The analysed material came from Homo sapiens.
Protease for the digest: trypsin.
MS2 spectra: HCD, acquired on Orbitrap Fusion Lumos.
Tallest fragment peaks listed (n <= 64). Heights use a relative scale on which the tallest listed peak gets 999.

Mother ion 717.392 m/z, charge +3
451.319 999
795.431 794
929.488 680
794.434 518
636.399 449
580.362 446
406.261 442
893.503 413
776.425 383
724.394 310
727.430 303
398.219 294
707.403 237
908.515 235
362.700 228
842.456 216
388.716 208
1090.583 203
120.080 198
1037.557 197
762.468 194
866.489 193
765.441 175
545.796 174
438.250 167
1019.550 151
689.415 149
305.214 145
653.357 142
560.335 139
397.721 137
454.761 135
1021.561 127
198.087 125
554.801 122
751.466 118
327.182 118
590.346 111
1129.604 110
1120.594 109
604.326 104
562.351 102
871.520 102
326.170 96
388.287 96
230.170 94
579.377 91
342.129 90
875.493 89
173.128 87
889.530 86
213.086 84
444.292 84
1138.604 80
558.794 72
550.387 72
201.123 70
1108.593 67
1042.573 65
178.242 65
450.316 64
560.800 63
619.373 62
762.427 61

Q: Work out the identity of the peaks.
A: imm(F) at 120.080, int. SI-CO at 173.128, int. SI at 201.123, cleaved tag at 305.214, b1 at 406.261, y1 at 451.319, b3 at 560.335, y2-H2O at 562.351, y2 at 580.362, b4 at 707.403, y3 at 727.430, b5-H2O at 776.425, b5 at 794.434, y4 at 842.456, b6-H2O at 875.493, b6 at 893.503, y5 at 929.488, b7 at 1021.561, y6 at 1042.573, b8-H2O at 1090.583, b8 at 1108.593, y7 at 1129.604

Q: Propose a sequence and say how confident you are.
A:
- (tmtpro)-TPGFSVQSISDFEK(tmtpro) - 99%